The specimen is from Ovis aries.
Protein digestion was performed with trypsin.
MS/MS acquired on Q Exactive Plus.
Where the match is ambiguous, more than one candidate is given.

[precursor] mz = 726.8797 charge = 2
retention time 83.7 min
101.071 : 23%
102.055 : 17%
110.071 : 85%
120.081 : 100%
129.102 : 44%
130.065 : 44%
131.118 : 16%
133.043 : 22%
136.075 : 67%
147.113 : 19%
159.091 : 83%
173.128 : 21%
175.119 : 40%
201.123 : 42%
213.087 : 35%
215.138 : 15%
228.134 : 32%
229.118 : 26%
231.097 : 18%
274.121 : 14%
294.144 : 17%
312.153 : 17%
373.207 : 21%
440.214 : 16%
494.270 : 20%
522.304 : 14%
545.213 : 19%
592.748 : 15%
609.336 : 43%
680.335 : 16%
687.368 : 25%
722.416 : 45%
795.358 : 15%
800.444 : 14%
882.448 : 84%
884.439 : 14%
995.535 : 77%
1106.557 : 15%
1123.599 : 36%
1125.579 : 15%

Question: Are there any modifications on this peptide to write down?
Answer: Yes. Reportable: carbamidomethylation on C6.

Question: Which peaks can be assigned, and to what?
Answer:
immonium Q 101.071
a1+ 102.055
immonium F 120.081
immonium C(cam) 133.043
int. TV-CO 173.128
y1+ 175.119
int. TV 201.123
b2-H2O+ 213.087
int. VQ 228.134
b2+ 231.097
int. LC[+57.0215] 274.121
b3-H2O+ 312.153
b4-H2O+ 440.214
y4+ 522.304
y5+ 609.336
y6+ 722.416
y7+ 882.448
y8+ 995.535
y9-NH3+ 1106.557
y9+ 1123.599

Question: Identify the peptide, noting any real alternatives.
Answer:
1) ETVQLC[+57.0215]LSTVFR (prob. 0.99)

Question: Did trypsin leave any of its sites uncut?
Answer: No missed cleavages.

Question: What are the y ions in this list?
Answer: y1, y4, y5, y6, y7, y8 and y9.

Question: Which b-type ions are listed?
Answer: b2.